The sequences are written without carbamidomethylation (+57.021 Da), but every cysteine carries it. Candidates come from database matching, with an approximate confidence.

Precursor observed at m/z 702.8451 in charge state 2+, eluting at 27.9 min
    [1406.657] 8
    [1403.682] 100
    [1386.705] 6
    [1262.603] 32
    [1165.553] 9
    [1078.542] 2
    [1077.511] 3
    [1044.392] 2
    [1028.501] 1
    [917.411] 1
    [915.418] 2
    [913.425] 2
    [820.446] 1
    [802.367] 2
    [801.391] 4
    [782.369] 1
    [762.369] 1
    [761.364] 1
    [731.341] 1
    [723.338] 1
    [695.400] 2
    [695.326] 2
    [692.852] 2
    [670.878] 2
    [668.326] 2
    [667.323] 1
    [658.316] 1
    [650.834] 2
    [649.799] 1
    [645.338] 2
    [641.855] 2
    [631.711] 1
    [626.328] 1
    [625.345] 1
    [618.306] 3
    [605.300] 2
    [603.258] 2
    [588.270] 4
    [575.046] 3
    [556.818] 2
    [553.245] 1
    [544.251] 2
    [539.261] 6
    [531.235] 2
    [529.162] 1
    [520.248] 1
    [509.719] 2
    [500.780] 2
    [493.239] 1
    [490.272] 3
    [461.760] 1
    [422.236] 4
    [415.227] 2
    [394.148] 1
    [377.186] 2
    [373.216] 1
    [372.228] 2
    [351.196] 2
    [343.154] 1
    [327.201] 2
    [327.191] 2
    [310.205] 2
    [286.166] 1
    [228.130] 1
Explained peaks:
- 351.196: y3
- 422.236: y4
- 915.418: y9
- 1028.501: y10
- 1165.553: y11
- 1262.603: y12
- 667.323: y13++
- 377.186: b4
- 490.272: b5
- 605.300: b6
- 782.369: y8-H2O
- 658.316: y13-H2O++
- 731.341: b8-H2O
- 520.248: internal PHLDG
Rank 1: AAPHLDGSYAAFGK (99%)
Molecular formula: C64H93N17O19
Calculated monoisotopic mass: 1403.6834 Da
Share of listed intensity explained: 24%
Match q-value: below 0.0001

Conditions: Peptides were produced with trypsin as the protease.